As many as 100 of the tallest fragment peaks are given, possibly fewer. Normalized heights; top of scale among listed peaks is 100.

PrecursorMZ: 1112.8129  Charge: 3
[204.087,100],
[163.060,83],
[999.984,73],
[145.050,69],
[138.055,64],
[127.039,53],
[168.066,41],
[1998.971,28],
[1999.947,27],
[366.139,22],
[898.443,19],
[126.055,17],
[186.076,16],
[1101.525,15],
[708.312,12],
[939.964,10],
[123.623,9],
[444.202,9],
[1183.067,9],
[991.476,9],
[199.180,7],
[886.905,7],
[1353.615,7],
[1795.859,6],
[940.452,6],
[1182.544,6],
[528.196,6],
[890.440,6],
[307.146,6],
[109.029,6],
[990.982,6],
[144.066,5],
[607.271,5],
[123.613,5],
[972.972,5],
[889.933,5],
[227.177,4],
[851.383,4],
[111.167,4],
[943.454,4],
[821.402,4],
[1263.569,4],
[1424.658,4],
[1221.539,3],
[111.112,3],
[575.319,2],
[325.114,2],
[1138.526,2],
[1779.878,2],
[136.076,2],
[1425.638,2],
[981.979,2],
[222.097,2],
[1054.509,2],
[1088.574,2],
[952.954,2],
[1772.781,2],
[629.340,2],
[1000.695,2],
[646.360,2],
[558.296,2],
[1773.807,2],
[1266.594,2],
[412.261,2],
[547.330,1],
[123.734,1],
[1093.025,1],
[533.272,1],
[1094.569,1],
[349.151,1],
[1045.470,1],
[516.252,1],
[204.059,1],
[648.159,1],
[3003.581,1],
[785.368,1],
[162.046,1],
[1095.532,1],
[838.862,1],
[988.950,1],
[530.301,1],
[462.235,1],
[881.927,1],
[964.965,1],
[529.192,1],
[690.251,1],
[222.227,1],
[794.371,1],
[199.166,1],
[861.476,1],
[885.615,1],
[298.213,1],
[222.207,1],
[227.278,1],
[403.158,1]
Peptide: LLANYASQN[+1540.5285]ITYHC[+57.0215]K (confidence 90%)
Modified residues: an N-glycan of composition HexNAc2Hex7 on N9 and carbamidomethylation on C14 | Precursor error: +4.8 ppm | Observed mass: 3335.417 Da | Order not shown by the fragments: S7-N9, C14-K15
Fragment assignments:
oxonium HexNAc: 204.087
Y1^2: 999.984
oxonium HexNAc fragment: 138.055
oxonium HexNAc-2H2O: 168.066
Y1: 1998.971
oxonium HexHexNAc: 366.139
Y0^2: 898.443
oxonium HexNAc-H2O: 186.076
Y2^2: 1101.525
y5: 708.312
y3: 444.202
a2: 199.180
Y0: 1795.859
Y3^2: 1182.544
oxonium Hex2HexNAc: 528.196
y2: 307.146
oxonium HexNAc fragment: 144.066
y4: 607.271
b2: 227.177
y6: 821.402
Y4^2: 1263.569
b5: 575.319
imm Y: 136.076
b10: 1088.574
b6-NH3: 629.340
b6: 646.360
b5-NH3: 558.296
b4: 412.261
a5: 547.330
int ANY: 349.151
y8-H2O: 1045.470
y13^2: 785.368
int LANY: 462.235
b3: 298.213

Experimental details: Digestion enzyme: trypsin. Tandem mass spectra were obtained on Q Exactive.